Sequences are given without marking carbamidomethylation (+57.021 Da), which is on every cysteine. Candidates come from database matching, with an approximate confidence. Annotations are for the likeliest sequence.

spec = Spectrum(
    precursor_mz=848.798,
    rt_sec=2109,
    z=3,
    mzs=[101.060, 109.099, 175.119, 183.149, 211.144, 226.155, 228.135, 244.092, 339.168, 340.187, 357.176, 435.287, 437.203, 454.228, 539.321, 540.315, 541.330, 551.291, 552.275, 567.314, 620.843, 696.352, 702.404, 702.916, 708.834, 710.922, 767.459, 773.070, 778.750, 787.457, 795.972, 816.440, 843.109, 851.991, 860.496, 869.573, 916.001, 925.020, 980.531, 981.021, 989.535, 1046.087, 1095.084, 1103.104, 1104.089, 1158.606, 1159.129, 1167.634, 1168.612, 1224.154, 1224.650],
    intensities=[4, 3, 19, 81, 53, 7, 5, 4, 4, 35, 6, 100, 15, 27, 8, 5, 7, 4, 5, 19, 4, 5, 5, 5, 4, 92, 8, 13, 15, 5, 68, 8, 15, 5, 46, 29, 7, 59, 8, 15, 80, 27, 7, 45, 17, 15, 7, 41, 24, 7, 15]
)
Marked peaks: 175.119: y1 | 869.573: y7 | 435.287: y7(2+) | 541.330: y9(2+) | 710.922: y12(2+) | 767.459: y13(2+) | 795.972: y14(2+) | 860.496: y15(2+) | 925.020: y16(2+) | 989.535: y17(2+) | 1046.087: y18(2+) | 1103.104: y19(2+) | 1167.634: y20(2+) | 778.750: y20(3+) | 1224.154: y21(2+) | 816.440: y21(3+) | 211.144: b2 | 340.187: b3 | 454.228: b4 | 567.314: b5 | 696.352: b6 | 702.404: y12-17(2+) | 787.457: y14-17(2+) | 851.991: y15-17(2+) | 916.001: y16-18(2+) | 980.531: y17-18(2+) | 981.021: y17-17(2+) | 1158.606: y20-18(2+) | 1159.129: y20-17(2+) | 437.203: b4-17 | 183.149: a2 | 539.321: a5 | 843.109: parent-17(3+) | 226.155: int PK | 228.135: int NL | 244.092: int EN | 339.168: int LEN-18 | 357.176: int LEN | 552.275: int PKNPD | 1224.650: y21(2+) 13C
Candidate: PLENLEEEGLPKNPDLRIAQLR, 99%
Modifications: none
Monoisotopic mass: 2543.3708 Da
Explained intensity: 92%
Cleavages seen: 13 of 21
Observed mass: 2543.372 Da

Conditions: organism=Homo sapiens. Experimental condition: material: ejaculated spermatozoa. Cleavage enzyme: trypsin. Note that fragmentation was by HCD.